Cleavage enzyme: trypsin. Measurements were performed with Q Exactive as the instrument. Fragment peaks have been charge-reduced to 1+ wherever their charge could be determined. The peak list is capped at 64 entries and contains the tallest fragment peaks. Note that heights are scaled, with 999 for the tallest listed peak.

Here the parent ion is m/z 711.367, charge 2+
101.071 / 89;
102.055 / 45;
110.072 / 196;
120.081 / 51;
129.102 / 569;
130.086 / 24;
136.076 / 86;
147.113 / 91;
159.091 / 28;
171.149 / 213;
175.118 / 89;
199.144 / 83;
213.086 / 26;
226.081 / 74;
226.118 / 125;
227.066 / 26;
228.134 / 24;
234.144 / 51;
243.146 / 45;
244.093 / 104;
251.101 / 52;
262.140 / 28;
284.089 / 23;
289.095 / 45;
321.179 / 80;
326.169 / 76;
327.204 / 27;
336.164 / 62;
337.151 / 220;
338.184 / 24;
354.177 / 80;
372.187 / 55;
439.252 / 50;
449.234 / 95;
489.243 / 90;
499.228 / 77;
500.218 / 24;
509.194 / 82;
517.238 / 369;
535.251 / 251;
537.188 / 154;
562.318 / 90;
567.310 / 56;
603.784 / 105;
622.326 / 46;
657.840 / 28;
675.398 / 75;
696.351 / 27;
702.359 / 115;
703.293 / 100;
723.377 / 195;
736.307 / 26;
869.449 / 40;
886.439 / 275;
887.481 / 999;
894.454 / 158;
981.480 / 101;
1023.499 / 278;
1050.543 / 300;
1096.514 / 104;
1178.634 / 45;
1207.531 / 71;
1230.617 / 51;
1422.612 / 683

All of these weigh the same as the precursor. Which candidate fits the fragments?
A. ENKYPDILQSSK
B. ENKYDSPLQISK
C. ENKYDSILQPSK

A, namely ENKYPDILQSSK. Count the b and y ions that match: 12 for A, 8 for B and 8 for C.

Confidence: near certain
Peak identities: 147.113 y(1), 234.144 y(2), 321.179 y(3), 449.234 y(4), 562.318 y(5), 675.398 y(6), 887.481 y(8), 1050.543 y(9), 1178.634 y(10), 244.093 b(2), 372.187 b(3), 535.251 b(4), 129.102 y(1)-H2O, 130.086 y(1)-NH3, 226.081 b(2)-H2O, 227.066 b(2)-NH3, 354.177 b(3)-H2O, 517.238 b(4)-H2O, 102.055 a(1), 702.359 prec-H2O++, 326.169 internal-PDI, 439.252 internal-PDIL, 567.310 internal-PDILQ, 101.071 immonium Q, 136.076 immonium Y